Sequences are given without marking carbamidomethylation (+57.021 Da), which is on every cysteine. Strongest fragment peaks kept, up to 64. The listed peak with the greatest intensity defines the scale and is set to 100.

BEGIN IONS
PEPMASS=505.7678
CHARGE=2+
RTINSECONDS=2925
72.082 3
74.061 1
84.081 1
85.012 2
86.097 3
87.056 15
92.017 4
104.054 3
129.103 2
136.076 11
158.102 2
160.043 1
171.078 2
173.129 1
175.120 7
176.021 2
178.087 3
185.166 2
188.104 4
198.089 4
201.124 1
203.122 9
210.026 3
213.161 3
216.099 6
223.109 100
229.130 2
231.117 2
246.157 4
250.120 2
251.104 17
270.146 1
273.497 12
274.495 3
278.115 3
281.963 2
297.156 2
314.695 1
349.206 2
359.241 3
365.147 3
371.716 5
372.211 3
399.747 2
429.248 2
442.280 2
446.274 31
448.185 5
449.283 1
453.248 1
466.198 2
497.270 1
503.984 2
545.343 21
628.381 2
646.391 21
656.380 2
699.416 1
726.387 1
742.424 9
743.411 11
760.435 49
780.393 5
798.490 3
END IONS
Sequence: SYNTVSLAR, 0.99
Modifications: none | Molecular formula: C43H71N13O15 | Precursor mass error: +1.8 ppm | Share of listed intensity explained: 81% | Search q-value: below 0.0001 | Precursor neutral mass: 1009.521 Da
Identified fragments: 175.120 (y1) | 246.157 (y2) | 359.241 (y3) | 446.274 (y4) | 545.343 (y5) | 646.391 (y6) | 760.435 (y7) | 251.104 (b2) | 365.147 (b3) | 466.198 (b4) | 229.130 (y2-NH3) | 429.248 (y4-NH3) | 628.381 (y6-H2O) | 314.695 (y6-H2O(2+)) | 742.424 (y7-H2O) | 743.411 (y7-NH3) | 371.716 (y7-H2O(2+)) | 372.211 (y7-NH3(2+)) | 453.248 (y8-H2O(2+)) | 448.185 (b4-H2O) | 223.109 (a2) | 173.129 (TV-CO internal) | 188.104 (NT-CO internal) | 198.089 (NT-H2O internal) | 201.124 (TV internal) | 216.099 (NT internal) | 250.120 (YN-CO internal) | 278.115 (YN internal) | 72.082 (imm. V) | 74.061 (imm. T) | 86.097 (imm. L/I) | 87.056 (imm. N) | 136.076 (imm. Y)

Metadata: Digestion: trypsin. Spectra from Q Exactive.